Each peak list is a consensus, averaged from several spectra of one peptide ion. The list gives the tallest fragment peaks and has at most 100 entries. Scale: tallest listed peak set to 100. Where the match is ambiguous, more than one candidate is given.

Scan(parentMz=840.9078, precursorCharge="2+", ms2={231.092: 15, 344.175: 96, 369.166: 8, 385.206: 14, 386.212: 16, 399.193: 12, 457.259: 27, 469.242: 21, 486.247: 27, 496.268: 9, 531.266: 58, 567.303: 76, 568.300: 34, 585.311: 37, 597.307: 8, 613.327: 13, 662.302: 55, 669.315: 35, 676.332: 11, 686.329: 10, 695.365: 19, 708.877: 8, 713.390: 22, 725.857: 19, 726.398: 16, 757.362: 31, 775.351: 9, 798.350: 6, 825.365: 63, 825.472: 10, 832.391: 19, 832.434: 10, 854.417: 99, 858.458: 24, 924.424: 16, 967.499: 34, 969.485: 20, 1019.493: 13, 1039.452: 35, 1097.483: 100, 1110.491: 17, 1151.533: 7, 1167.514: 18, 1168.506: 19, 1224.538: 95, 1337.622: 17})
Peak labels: b3 = 344.18, y11 = 1224.54, y6 = 825.37, y4 = 531.27, y5 = 662.30, y12^2+ = 669.32, y8 = 1039.45, b8 = 757.36, b4 = 457.26, p-NH3^2+ = 832.39, y13^2+ = 725.86, y10 isotope = 1168.51, y10 = 1167.51, y12 = 1337.62, y9 = 1110.49, y7 = 924.42, b2 = 231.09, b10 = 1019.49, b5-H2O = 496.27
Possible identities: {"TELIGGADVYMPVC(cam)R": 0.99}
Modified residues: carbamidomethylation on C14
Elemental formula: C72H117N19O23S2
Calculated mass: 1679.8011 Da
Matched intensity: 49%

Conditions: The sample was obtained from Zea mays. Fragmentation was done with CID.